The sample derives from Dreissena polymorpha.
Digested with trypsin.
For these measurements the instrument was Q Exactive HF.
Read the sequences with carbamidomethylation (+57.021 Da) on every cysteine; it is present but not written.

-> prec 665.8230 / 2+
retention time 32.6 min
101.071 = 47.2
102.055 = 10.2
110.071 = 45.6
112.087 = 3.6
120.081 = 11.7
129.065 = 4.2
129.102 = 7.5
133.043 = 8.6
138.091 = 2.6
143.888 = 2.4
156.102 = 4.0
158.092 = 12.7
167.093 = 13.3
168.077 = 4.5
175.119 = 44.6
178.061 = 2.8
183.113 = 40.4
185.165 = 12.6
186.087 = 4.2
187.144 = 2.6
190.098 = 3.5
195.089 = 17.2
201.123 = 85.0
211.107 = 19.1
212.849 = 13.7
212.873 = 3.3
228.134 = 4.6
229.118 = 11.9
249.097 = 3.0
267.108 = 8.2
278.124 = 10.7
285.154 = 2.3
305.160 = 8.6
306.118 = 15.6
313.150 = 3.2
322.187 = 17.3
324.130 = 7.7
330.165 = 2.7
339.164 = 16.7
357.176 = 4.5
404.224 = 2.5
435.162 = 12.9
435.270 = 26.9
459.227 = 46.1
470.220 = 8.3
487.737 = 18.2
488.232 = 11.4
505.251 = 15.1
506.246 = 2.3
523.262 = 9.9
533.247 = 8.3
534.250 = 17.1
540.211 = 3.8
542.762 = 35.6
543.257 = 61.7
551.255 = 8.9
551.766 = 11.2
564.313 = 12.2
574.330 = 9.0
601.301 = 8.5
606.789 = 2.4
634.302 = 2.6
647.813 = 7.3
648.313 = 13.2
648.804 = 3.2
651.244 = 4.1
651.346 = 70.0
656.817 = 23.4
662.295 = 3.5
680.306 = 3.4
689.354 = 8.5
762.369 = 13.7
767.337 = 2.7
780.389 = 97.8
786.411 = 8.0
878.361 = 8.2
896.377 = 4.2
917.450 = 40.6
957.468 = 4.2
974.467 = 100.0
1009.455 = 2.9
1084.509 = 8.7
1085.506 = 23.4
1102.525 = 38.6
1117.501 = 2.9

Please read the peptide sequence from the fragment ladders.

Precursor (2+) at m/z 665.8230: neutral mass 1329.631 Da.

y ions read from the C-terminal end; the starting point is water plus a proton (19.018):
y1 175.119: +156.101 = R
y2 322.187: +147.068 = F
y3 435.270: +113.083 = L/I
y4 564.313: +129.043 = E
y5 651.346: +87.033 = S
y6 780.389: +129.043 = E
y7 917.450: +137.061 = H
y8 974.467: +57.017 = G
y9 1102.525: +128.058 = Q
Remainder from the last y ion to MH+: 228.11 = possibly D + L/I, or E + V (order not shown)

Beginning at a proton (1.007), read the b ions from the N-terminus:
b2 229.118: +228.111 = possibly D + L/I, or E + V, or M + P (order not shown)
b3 357.176: +128.058 = Q
b5 551.255: +194.079 = possibly G + H (order not shown)
b6 680.306: +129.051 = E
b7 767.337: +87.031 = S
b8 896.377: +129.040 = E
b9 1009.455: +113.078 = L/I
From the last b ion up to MH+ less water: 303.17 = possibly F + R (order not shown)

Reading, N- to C-terminus: <228.111>QGHESELFR (unresolved stretches are given as masses). Mass does not tell L from I, so L stands for either.

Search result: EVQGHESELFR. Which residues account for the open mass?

228.111 Da is EV, whose residues add up to 228.111.
Whole peptide: calculated 1329.631 Da, measured 1329.631.

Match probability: 0.99
Fragment matches:
101.071  immonium Q
102.055  a1
110.071  immonium H
112.087  immonium R-NH3
120.081  immonium F
158.092  y1-NH3
167.093  GH-CO internal
175.119  y1
186.087  QG internal
195.089  GH internal
201.123  a2
211.107  b2-H2O
228.134  VQ internal
229.118  b2
249.097  HE-H2O internal
267.108  HE internal
285.154  VQG internal
305.160  y2-NH3
306.118  GHE-H2O internal
322.187  y2
324.130  GHE internal
330.165  SEL internal
339.164  b3-H2O
357.176  b3
435.270  y3
459.227  y7++
487.737  y8++
523.262  a5
533.247  b5-H2O
542.762  y9-H2O++
543.257  y9-NH3++
551.255  b5
551.766  y9++
564.313  y4
601.301  y10++
651.346  y5
656.817  prec-H2O++
662.295  b6-H2O
680.306  b6
762.369  y6-H2O
767.337  b7
780.389  y6
878.361  b8-H2O
896.377  b8
917.450  y7
974.467  y8
1009.455  b9
1084.509  y9-H2O
1085.506  y9-NH3
1102.525  y9